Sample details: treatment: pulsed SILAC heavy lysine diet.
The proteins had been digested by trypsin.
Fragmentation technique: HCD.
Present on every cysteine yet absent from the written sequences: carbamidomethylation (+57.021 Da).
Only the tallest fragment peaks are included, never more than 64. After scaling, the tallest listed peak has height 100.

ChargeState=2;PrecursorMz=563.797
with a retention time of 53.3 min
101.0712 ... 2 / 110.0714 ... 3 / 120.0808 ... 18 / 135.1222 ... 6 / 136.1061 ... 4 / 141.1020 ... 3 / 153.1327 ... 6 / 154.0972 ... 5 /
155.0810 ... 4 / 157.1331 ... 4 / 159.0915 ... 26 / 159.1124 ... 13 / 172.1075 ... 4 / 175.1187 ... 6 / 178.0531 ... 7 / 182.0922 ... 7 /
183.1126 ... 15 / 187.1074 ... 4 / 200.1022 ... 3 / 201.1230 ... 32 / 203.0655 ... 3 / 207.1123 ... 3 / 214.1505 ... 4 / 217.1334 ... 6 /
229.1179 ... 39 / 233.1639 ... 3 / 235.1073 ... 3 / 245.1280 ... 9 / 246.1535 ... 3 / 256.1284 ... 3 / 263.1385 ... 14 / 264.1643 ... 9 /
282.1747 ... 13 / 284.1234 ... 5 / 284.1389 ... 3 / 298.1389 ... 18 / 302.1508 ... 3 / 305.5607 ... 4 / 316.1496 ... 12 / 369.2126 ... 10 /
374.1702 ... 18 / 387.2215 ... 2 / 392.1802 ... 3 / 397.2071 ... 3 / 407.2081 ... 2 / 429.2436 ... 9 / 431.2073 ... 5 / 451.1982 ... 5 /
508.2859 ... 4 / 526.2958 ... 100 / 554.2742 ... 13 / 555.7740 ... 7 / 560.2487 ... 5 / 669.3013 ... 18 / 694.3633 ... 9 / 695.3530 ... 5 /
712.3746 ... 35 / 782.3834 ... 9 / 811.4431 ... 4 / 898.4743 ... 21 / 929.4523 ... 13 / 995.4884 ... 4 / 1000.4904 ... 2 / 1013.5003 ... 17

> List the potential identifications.
IDSVWPFEK(+6.02)
Confidence in the match: 0.99
Not ruled out: n/a

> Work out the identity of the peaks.
y4 at 526.30 | b2 at 229.12 | y5 at 712.37 | a2 at 201.12 | W immonium at 159.09 | y7 at 898.47 | b3-H2O at 298.14 | F immonium at 120.08 | internal PFE at 374.17 | y8 at 1013.50 | internal SV-CO at 159.11 | y2 at 282.17 | b3 at 316.15 | y3 at 429.24 | y5-H2O at 694.36 | internal PF at 245.13 | y2-H2O at 264.16 | y1 at 153.13 | y1-H2O at 135.12 | internal PF-CO at 217.13 | internal WPFE at 560.25 | internal WPF at 431.21 | y5-NH3 at 695.35 | y8-H2O at 995.49 | y4-H2O at 508.29 | y6 at 811.44 | y1-NH3 at 136.11 | internal SV at 187.11 | internal DS at 203.07 | internal WP at 284.14 | b4-H2O at 397.21

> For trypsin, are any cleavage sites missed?
There are none.

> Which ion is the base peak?
The peak at m/z 526.2958 belongs to y4, i.e. the last 4 residues (PFEK), charge 1+.